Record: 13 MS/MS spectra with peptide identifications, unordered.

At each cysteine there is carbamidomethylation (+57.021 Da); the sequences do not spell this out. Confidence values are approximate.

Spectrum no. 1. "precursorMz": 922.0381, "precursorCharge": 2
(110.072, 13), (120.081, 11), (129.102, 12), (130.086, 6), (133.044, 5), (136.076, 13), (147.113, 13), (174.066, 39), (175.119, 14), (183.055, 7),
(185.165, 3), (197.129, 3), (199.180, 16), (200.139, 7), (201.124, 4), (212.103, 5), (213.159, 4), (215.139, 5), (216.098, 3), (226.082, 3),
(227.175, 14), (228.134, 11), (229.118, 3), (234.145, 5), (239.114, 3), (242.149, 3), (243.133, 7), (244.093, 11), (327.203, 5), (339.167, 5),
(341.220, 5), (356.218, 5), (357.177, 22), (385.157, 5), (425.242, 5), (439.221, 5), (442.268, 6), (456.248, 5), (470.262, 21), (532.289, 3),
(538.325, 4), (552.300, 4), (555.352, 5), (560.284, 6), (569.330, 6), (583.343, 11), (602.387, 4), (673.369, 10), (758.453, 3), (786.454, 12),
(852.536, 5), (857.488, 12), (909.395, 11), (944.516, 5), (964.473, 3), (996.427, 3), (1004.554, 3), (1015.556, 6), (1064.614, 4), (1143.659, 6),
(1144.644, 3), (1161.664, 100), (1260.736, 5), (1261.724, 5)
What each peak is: 147.113 (y1) | 602.387 (y6) | 852.536 (y8) | 1064.614 (y10) | 1161.664 (y11) | 1260.736 (y12) | 227.175 (b2) | 356.218 (b3) | 470.262 (b4) | 583.343 (b5) | 129.102 (y1-H2O) | 130.086 (y1-NH3) | 200.139 (y2-H2O) | 201.124 (y2-NH3) | 1143.659 (y11-H2O) | 1144.644 (y11-NH3) | 199.180 (a2) | 442.268 (a4) | 555.352 (a5) | 327.203 (int NLV) | 339.167 (int IEN-H2O) | 357.177 (int IEN) | 456.248 (int ENLV) | 560.284 (int PPDHL) | 673.369 (int PPDHLL) | 110.072 (Imm-H)
Ranking: {"IIENLVPPDHLLLASAK": "99%"}
Share of listed intensity explained: 55%
Backbone bonds with an ion: 9 of 16
Stretches of unproven order: P8-D9, H10-L11, L12-A16

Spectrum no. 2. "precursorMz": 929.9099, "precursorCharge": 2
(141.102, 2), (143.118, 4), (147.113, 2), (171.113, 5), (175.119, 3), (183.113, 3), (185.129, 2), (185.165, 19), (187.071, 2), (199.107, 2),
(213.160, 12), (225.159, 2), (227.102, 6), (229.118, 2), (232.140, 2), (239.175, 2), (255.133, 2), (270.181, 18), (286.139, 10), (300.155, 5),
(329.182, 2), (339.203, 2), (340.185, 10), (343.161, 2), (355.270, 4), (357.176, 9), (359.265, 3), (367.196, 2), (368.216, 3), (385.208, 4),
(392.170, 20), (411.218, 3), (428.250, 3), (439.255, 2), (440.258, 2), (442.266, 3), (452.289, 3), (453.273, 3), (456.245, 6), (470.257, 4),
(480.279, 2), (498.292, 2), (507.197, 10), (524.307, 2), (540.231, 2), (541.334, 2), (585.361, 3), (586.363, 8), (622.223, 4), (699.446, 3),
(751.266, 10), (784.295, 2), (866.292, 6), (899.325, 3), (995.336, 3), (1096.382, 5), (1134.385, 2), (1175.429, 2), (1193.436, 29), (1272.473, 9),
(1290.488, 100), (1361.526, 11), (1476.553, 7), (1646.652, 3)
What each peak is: 175.119 (y1) | 232.140 (y2) | 392.170 (y3) | 507.197 (y4) | 622.223 (y5) | 751.266 (y6) | 866.292 (y7) | 995.336 (y8) | 1096.382 (y9) | 1193.436 (y10) | 1290.488 (y11) | 1361.526 (y12) | 1476.553 (y13) | 1646.652 (y15) | 213.160 (b2) | 270.181 (b3) | 498.292 (b5) | 1175.429 (y10-H2O) | 1272.473 (y11-H2O) | 480.279 (b5-H2O) | 185.165 (a2) | 143.118 (int GL-CO) | 171.113 (int GL) | 187.071 (int DA) | 199.107 (int PT) | 229.118 (int LD) | 286.139 (int GLD) | 300.155 (int LDA) | 357.176 (int GLDA) | 367.196 (int APPT) | 385.208 (int VGLD) | 540.231 (int PPTED)
Ranking: {"LVGLDAPPTEDEDDCGR": "99%"}
Share of listed intensity explained: 77%
Backbone bonds with an ion: 15 of 16
Stretches of unproven order: L1-V2

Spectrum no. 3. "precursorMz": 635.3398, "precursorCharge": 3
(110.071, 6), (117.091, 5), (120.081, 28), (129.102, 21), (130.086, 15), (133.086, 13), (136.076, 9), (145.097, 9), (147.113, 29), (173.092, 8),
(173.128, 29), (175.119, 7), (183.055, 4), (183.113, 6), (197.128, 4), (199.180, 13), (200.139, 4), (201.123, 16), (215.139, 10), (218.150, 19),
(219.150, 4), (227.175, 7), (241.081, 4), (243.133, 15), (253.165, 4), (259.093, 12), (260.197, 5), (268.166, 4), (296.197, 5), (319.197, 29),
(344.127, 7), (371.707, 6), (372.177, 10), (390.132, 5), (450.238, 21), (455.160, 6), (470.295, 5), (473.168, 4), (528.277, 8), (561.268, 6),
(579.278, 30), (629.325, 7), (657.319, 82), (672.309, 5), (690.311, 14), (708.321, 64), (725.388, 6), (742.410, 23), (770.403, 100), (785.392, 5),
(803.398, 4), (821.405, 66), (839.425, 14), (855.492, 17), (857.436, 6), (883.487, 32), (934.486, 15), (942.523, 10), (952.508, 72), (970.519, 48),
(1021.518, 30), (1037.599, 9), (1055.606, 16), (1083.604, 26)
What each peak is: 147.113 (y1) | 218.150 (y2) | 319.197 (y3) | 450.238 (y4) | 579.278 (y5) | 708.321 (y6) | 821.405 (y7) | 934.486 (y8) | 1021.518 (y9) | 528.277 (b4) | 657.319 (b5) | 770.403 (b6) | 883.487 (b7) | 970.519 (b8) | 1083.604 (b9) | 129.102 (y1-H2O) | 130.086 (y1-NH3) | 200.139 (y2-H2O) | 201.123 (y2-NH3) | 561.268 (y5-H2O) | 690.311 (y6-H2O) | 803.398 (y7-H2O) | 253.165 (b2-NH3) | 952.508 (b8-H2O) | 629.325 (a5) | 742.410 (a6) | 855.492 (a7) | 942.523 (a8) | 1055.606 (a9) | 145.097 (int TA-CO) | 173.092 (int TA) | 199.180 (int LL-CO) | 215.139 (int EL-CO) | 227.175 (int LL) | 241.081 (int EE-H2O) | 243.133 (int EL) | 259.093 (int EE) | 372.177 (int EEL) | 390.132 (int EEM)
Ranking: {"LREEELLSLLEEMTAK": "99%"}
Share of listed intensity explained: 82%
Backbone bonds with an ion: 12 of 15
Stretches of unproven order: L1-E4

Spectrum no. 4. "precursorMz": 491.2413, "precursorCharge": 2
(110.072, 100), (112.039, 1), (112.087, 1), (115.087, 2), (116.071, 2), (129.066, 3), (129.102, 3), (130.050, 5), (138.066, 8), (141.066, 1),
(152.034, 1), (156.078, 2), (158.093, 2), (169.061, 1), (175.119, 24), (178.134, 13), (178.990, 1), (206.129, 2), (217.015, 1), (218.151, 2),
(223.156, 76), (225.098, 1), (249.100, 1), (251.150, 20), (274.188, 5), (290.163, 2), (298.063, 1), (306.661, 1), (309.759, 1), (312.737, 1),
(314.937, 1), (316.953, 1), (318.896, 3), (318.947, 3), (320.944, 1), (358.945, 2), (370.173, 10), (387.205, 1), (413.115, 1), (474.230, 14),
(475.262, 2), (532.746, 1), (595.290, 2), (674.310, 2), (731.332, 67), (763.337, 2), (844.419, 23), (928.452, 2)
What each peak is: 175.119 (y1) | 474.230 (y4) | 674.310 (y6) | 731.332 (y7) | 844.419 (y8) | 251.150 (b2) | 595.290 (b6) | 158.093 (y1-NH3) | 370.173 (y3-NH3) | 290.163 (b3-H2O) | 223.156 (a2) | 129.066 (int GA) | 110.072 (Imm-H) | 112.087 (Imm-R-NH3)
Ranking: {"HIGAESPDR": "99%"}
Share of listed intensity explained: 81%
Backbone bonds with an ion: 6 of 8
Stretches of unproven order: A4-E5, P7-D8

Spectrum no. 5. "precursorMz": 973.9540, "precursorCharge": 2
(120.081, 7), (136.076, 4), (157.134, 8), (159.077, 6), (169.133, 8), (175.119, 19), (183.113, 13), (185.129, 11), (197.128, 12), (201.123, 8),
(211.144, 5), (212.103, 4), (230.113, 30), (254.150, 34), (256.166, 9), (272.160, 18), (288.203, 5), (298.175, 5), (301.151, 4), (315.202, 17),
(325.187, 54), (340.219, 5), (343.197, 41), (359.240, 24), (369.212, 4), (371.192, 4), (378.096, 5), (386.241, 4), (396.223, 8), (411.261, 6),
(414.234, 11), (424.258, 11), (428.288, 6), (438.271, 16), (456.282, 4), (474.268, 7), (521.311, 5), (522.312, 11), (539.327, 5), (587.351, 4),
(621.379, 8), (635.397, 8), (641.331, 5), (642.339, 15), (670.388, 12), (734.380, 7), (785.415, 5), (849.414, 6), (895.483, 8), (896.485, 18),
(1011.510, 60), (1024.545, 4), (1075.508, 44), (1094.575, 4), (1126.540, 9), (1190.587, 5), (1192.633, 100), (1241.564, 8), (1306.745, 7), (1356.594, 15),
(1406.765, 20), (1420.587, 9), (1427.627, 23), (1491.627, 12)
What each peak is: 175.119 (y1) | 288.203 (y2) | 359.240 (y3) | 474.268 (y4) | 587.351 (y5) | 734.380 (y6) | 849.414 (y7) | 1075.508 (y9) | 1420.587 (y12) | 1491.627 (y13) | 201.123 (b2) | 272.160 (b3) | 343.197 (b4) | 456.282 (b5) | 642.339 (b7) | 670.388 (y6-CH4SO) | 785.415 (y7-CH4SO) | 1011.510 (y9-CH4SO) | 1126.540 (y10-CH4SO) | 1241.564 (y11-CH4SO) | 1356.594 (y12-CH4SO) | 1427.627 (y13-CH4SO) | 183.113 (b2-H2O) | 254.150 (b3-H2O) | 325.187 (b4-H2O) | 438.271 (b5-H2O) | 315.202 (a4) | 428.288 (a5) | 212.103 (int SAA-H2O) | 230.113 (int SAA) | 256.166 (int AAL) | 371.192 (int ALAD)
Ranking: {"ISAALADDDPEDM[Oxidation]IDAIR": "99%"}
Share of listed intensity explained: 62%
Backbone bonds with an ion: 14 of 17
Stretches of unproven order: I1-S2, P10-E11

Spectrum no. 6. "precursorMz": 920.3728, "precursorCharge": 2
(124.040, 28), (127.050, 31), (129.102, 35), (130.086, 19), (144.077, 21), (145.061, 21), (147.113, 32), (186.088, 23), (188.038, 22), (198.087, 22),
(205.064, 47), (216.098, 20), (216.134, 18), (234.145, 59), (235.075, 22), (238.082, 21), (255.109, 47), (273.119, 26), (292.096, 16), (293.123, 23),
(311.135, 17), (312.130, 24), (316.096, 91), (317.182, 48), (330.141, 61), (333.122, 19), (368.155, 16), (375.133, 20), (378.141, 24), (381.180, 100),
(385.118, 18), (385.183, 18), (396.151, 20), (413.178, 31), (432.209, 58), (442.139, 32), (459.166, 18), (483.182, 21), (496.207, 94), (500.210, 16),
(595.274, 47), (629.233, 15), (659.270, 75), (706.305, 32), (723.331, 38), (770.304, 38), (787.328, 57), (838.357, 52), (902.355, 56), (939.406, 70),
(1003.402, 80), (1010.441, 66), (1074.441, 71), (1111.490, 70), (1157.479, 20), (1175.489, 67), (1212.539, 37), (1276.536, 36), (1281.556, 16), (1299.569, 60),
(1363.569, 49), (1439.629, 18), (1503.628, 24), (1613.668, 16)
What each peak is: 147.113 (y1) | 234.145 (y2) | 381.180 (y3) | 496.207 (y4) | 659.270 (y5) | 787.328 (y6) | 902.355 (y7) | 1003.402 (y8) | 1074.441 (y9) | 1175.489 (y10) | 1276.536 (y11) | 1363.569 (y12) | 145.061 (b2) | 273.119 (b3) | 330.141 (b4) | 129.102 (y1-H2O) | 130.086 (y1-NH3) | 216.134 (y2-H2O) | 317.182 (y3-CH4SO) | 432.209 (y4-CH4SO) | 595.274 (y5-CH4SO) | 723.331 (y6-CH4SO) | 770.304 (y6-NH3) | 838.357 (y7-CH4SO) | 939.406 (y8-CH4SO) | 1010.441 (y9-CH4SO) | 1111.490 (y10-CH4SO) | 1157.479 (y10-H2O) | 1212.539 (y11-CH4SO) | 1299.569 (y12-CH4SO) | 1503.628 (y14-CH4SO) | 127.050 (b2-H2O) | 255.109 (b3-H2O) | 312.130 (b4-H2O) | 413.178 (b5-CH4SO) | 459.166 (b5-H2O) | 500.210 (b6-CH4SO) | 186.088 (int QG) | 198.087 (int SQ-H2O) | 205.064 (int GM[Oxidation]) | 216.098 (int SQ) | 235.075 (int M[Oxidation]S) | 292.096 (int GM[Oxidation]S) | 333.122 (int QGM[Oxidation])
Ranking: {"GSQGM[Oxidation]STTATDQYDM[Oxidation]SK": "99%"}
Share of listed intensity explained: 80%
Backbone bonds with an ion: 15 of 16
Stretches of unproven order: G1-S2

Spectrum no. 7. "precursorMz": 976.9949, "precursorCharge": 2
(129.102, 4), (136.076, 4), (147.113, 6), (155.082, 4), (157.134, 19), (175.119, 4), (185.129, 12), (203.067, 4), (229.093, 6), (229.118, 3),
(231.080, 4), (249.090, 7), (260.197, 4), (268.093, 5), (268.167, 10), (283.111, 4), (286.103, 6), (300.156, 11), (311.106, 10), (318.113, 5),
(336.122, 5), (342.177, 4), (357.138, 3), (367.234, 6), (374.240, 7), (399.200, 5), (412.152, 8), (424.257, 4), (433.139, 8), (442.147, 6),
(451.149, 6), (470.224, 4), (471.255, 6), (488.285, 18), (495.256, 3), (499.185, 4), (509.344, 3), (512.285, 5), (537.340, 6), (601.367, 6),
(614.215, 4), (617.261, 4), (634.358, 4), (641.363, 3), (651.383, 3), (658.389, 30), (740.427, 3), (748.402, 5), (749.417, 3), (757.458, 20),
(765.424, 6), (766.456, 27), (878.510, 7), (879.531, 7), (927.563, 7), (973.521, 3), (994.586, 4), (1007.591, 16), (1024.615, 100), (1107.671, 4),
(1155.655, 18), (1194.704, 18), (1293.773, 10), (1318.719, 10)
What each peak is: 147.113 (y1) | 260.197 (y2) | 374.240 (y3) | 488.285 (y4) | 601.367 (y5) | 658.389 (y6) | 757.458 (y7) | 927.563 (y9) | 1024.615 (y10) | 1155.655 (y11) | 1318.719 (y12) | 185.129 (b2) | 300.156 (b3) | 129.102 (y1-H2O) | 471.255 (y4-NH3) | 641.363 (y6-NH3) | 740.427 (y7-NH3) | 1007.591 (y10-NH3) | 470.224 (b5-H2O) | 617.261 (b6-H2O) | 157.134 (a2) | 155.082 (int PG) | 203.067 (int DS) | 229.093 (int NN) | 229.118 (int ID) | 231.080 (int TM[Oxidation]-H2O) | 249.090 (int TM[Oxidation]) | 268.167 (int PGI) | 283.111 (int M[Oxidation]Y-CO) | 311.106 (int M[Oxidation]Y) | 318.113 (int STM[Oxidation]-H2O) | 336.122 (int STM[Oxidation]) | 342.177 (int LNN) | 367.234 (int PGIV) | 399.200 (int GLNN) | 412.152 (int TM[Oxidation]Y) | 424.257 (int PGIVG) | 442.147 (int M[Oxidation]YM) | 451.149 (int DSTM[Oxidation]) | 499.185 (int STM[Oxidation]Y) | 537.340 (int PGIVGL) | 136.076 (Imm-Y)
Ranking: {"AIDSTM[Oxidation]YMPGIVGLNNIK": "99%"}
Share of listed intensity explained: 75%
Backbone bonds with an ion: 13 of 17
Stretches of unproven order: A1-I2, S4-M6, G10-I11

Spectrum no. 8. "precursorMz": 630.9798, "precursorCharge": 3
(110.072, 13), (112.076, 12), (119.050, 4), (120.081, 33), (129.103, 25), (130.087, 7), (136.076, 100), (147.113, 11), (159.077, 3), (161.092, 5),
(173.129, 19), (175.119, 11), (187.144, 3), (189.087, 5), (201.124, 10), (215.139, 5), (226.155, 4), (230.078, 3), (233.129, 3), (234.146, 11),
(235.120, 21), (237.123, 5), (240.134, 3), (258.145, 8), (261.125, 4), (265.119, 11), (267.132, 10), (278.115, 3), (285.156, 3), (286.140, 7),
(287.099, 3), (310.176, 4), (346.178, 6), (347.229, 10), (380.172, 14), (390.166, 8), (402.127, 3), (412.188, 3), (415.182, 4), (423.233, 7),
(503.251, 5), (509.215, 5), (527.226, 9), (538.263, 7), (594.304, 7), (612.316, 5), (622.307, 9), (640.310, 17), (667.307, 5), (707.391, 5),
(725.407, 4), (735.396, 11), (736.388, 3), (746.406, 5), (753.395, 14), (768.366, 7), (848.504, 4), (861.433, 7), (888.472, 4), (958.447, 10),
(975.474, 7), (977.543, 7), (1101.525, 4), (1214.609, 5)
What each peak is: 147.113 (y1) | 234.146 (y2) | 347.229 (y3) | 746.406 (y7) | 861.433 (y8) | 975.474 (y9) | 235.120 (b2) | 527.226 (b4) | 640.310 (b5) | 753.395 (b6) | 129.103 (y1-H2O) | 130.087 (y1-NH3) | 958.447 (y9-NH3) | 380.172 (b3-H2O) | 509.215 (b4-H2O) | 612.316 (a5) | 173.129 (int LS-CO) | 201.124 (int LS) | 230.078 (int ND) | 233.129 (int PY-CO) | 261.125 (int PY) | 278.115 (int YN) | 285.156 (int GNI) | 287.099 (int DGN) | 390.166 (int PYE) | 402.127 (int NDDG) | 503.251 (int PYEI) | 110.072 (Imm-H) | 136.076 (Imm-Y)
Ranking: {"HPYEILYNDDGNILSK": "99%"}
Share of listed intensity explained: 60%
Backbone bonds with an ion: 10 of 15
Stretches of unproven order: H1-P2, Y3-E4, D10-I13

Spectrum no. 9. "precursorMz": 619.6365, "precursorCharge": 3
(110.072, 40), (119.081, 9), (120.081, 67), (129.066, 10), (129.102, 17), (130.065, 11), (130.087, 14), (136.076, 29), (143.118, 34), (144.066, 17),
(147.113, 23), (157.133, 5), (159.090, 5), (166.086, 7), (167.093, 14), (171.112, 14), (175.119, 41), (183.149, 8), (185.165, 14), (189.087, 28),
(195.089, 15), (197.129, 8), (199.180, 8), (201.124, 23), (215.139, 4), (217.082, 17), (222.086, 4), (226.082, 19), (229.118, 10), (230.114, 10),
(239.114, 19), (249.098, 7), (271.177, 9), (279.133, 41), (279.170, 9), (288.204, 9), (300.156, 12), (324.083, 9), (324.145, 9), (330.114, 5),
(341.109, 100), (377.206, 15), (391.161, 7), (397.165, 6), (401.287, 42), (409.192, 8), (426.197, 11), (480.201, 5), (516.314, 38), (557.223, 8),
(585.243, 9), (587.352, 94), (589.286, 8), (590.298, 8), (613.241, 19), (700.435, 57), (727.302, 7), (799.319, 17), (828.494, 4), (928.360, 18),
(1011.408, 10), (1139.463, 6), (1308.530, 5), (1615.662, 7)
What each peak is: 175.119 (y1) | 288.204 (y2) | 401.287 (y3) | 516.314 (y4) | 587.352 (y5) | 700.435 (y6) | 828.494 (y7) | 217.082 (b2) | 613.241 (b5) | 799.319 (b6) | 928.360 (b7) | 271.177 (y2-NH3) | 330.114 (b3-H2O) | 391.161 (b6-H2O++) | 1011.408 (b8-H2O) | 1139.463 (b9-H2O) | 189.087 (a2) | 585.243 (a5) | 300.156 (int IAD) | 397.165 (int MQH) | 110.072 (Imm-H) | 159.090 (Imm-W)
Ranking: {"DTMQHWETQIADIIR": "99%"}
Share of listed intensity explained: 42%
Backbone bonds with an ion: 11 of 14
Stretches of unproven order: D1-T2, M3-H5

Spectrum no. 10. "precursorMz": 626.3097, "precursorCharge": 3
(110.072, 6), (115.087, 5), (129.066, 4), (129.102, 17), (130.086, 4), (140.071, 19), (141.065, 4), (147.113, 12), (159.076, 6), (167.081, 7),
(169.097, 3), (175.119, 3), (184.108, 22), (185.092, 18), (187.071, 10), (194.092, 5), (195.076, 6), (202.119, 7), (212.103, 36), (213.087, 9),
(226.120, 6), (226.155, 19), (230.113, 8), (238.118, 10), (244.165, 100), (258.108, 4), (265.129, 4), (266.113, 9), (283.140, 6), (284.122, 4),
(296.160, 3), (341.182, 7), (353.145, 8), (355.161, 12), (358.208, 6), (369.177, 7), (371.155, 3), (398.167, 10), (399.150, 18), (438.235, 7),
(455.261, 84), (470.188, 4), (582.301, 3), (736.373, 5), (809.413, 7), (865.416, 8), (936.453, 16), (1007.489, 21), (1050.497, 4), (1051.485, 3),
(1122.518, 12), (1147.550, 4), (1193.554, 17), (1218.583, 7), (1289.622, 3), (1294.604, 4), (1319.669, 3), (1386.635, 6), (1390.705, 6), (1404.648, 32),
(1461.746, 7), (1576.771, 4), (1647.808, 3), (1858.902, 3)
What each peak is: 147.113 (y1) | 244.165 (y2) | 358.208 (y3) | 455.261 (y4) | 809.413 (y8) | 1319.669 (y12) | 1390.705 (y13) | 1461.746 (y14) | 1576.771 (y15) | 1647.808 (y16) | 230.113 (b2) | 129.102 (y1-H2O) | 130.086 (y1-NH3) | 226.155 (y2-H2O) | 341.182 (y3-NH3) | 438.235 (y4-NH3) | 212.103 (b2-H2O) | 213.087 (b2-NH3) | 283.140 (b3-H2O) | 284.122 (b3-NH3) | 398.167 (b4-H2O) | 399.150 (b4-NH3) | 470.188 (b5-NH3) | 1050.497 (b10-H2O) | 1051.485 (b10-NH3) | 1147.550 (b11-H2O) | 1218.583 (b12-H2O) | 1289.622 (b13-H2O) | 1404.648 (b14-H2O) | 202.119 (a2) | 159.076 (int AD-CO) | 169.097 (int PA) | 187.071 (int AD) | 226.120 (int PQ) | 258.108 (int ADA) | 355.161 (int PAAD)
Ranking: {"QTADAAERPQPAADPNPK": "99%"}
Share of listed intensity explained: 67%
Backbone bonds with an ion: 10 of 17
Stretches of unproven order: Q1-T2, E7-Q10, P11-D14

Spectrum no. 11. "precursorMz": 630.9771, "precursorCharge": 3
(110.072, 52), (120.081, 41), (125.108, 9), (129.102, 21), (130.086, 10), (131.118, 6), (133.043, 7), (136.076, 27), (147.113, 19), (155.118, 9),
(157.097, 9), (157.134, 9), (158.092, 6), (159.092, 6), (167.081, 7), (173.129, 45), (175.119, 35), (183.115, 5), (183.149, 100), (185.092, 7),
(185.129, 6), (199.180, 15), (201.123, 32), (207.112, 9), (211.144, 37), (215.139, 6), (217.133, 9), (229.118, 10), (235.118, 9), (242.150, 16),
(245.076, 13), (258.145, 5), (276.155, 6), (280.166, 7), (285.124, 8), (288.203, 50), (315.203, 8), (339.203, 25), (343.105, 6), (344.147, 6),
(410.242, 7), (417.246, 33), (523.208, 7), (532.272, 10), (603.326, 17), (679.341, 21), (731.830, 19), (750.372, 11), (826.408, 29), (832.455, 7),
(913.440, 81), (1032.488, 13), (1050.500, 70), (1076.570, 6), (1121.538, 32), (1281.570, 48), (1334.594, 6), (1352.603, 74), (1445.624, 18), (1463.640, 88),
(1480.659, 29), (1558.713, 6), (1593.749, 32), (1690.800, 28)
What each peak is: 175.119 (y1) | 288.203 (y2) | 417.246 (y3) | 532.272 (y4) | 679.341 (y5) | 826.408 (y6) | 913.440 (y7) | 1050.500 (y8) | 1121.538 (y9) | 1281.570 (y10) | 1352.603 (y11) | 1480.659 (y12) | 1593.749 (y13) | 1690.800 (y14) | 201.123 (b2) | 158.092 (y1-NH3) | 1032.488 (y8-H2O) | 1334.594 (y11-H2O) | 1463.640 (y12-NH3) | 731.830 (y12-H2O++) | 183.115 (b2-H2O) | 280.166 (b3-H2O) | 173.129 (a2) | 157.097 (int SP-CO) | 167.081 (int SP-H2O) | 183.149 (int PL-CO) | 185.092 (int SP) | 211.144 (int PL) | 242.150 (int LQ) | 245.076 (int DE) | 339.203 (int PLQ) | 410.242 (int PLQA) | 110.072 (Imm-H) | 120.081 (Imm-F) | 133.043 (Imm-C(cam))
Ranking: {"LSPLQACAHSFFDELR": "99%"}
Share of listed intensity explained: 79%
Backbone bonds with an ion: 14 of 15
Stretches of unproven order: L1-S2

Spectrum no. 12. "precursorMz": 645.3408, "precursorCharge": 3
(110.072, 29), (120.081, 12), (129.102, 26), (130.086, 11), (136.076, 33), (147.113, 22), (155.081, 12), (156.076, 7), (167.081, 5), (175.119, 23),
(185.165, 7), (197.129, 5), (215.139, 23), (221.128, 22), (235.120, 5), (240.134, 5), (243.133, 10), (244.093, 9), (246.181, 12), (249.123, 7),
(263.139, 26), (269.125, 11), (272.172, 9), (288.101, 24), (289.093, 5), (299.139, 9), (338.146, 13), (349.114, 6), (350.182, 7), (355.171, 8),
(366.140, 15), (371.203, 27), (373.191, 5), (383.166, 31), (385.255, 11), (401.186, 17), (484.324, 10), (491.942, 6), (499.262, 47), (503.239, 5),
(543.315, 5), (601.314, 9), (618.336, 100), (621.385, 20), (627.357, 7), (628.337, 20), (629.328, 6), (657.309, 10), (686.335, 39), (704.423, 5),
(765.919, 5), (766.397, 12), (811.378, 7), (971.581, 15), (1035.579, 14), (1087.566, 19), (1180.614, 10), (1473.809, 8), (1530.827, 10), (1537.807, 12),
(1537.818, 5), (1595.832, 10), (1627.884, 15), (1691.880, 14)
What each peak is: 175.119 (y1) | 272.172 (y2) | 385.255 (y3) | 484.324 (y4) | 621.385 (y5) | 1035.579 (y9) | 1537.807 (y14) | 1691.880 (y16) | 243.133 (b2) | 704.423 (y6-CH4SO) | 971.581 (y9-CH4SO) | 1473.809 (y14-CH4SO) | 1530.827 (y15-CH4SO) | 1627.884 (y16-CH4SO) | 215.139 (a2) | 110.072 (Imm-H)
Ranking: {"LEPGPGPHNPGLM[Oxidation]HVLPR": "90%"}
Share of listed intensity explained: 24%
Backbone bonds with an ion: 8 of 17
Stretches of unproven order: L1-E2, P3-G4, P5-N9, P10-M13

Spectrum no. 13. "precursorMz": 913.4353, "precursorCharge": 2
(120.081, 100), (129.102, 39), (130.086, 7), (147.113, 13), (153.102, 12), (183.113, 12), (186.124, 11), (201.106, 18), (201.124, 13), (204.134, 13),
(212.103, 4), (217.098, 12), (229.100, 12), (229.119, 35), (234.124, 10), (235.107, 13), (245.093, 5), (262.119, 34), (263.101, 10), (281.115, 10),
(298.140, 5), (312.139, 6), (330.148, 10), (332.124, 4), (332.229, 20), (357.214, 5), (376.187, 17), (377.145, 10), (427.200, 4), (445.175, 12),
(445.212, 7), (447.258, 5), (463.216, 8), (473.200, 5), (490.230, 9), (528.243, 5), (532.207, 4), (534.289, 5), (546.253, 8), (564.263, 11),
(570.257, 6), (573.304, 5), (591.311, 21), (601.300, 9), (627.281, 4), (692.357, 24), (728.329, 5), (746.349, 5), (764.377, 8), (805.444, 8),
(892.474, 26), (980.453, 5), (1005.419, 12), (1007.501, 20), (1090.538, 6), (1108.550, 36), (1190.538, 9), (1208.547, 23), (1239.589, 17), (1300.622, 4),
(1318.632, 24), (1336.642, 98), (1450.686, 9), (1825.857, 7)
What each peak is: 147.113 (y1) | 332.229 (y3) | 447.258 (y4) | 534.289 (y5) | 591.311 (y6) | 692.357 (y7) | 805.444 (y8) | 892.474 (y9) | 1007.501 (y10) | 1108.550 (y11) | 1239.589 (y12) | 1336.642 (y13) | 1450.686 (y14) | 229.119 (b2) | 376.187 (b3) | 490.230 (b4) | 129.102 (y1-H2O) | 130.086 (y1-NH3) | 573.304 (y6-H2O) | 1090.538 (y11-H2O) | 1318.632 (y13-H2O) | 473.200 (b4-NH3) | 570.257 (b5-NH3) | 201.124 (a2) | 1825.857 (precursor) | 186.124 (int GK) | 201.106 (int PM-CO) | 212.103 (int NP) | 229.100 (int PM) | 234.124 (int FN-CO) | 235.107 (int DF-CO) | 262.119 (int FN) | 263.101 (int DF) | 312.139 (int PMT-H2O) | 330.148 (int PMT) | 377.145 (int DFN) | 445.175 (int PMTD) | 532.207 (int PMTDS) | 120.081 (Imm-F)
Ranking: {"LDFNPMTDSLTGSDGKK": "98%"}
Share of listed intensity explained: 78%
Backbone bonds with an ion: 14 of 16
Stretches of unproven order: L1-D2, G15-K16

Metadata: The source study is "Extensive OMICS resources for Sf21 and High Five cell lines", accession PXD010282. Species listed for the study: Spodoptera frugiperda and Trichoplusia ni. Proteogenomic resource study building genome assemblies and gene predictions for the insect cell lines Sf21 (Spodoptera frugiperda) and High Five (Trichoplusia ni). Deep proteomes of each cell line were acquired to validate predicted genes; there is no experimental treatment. Enzymatic digestion was performed using trypsin. Multiply charged fragments may be listed at their singly charged m/z, since the data were charge-deconvoluted.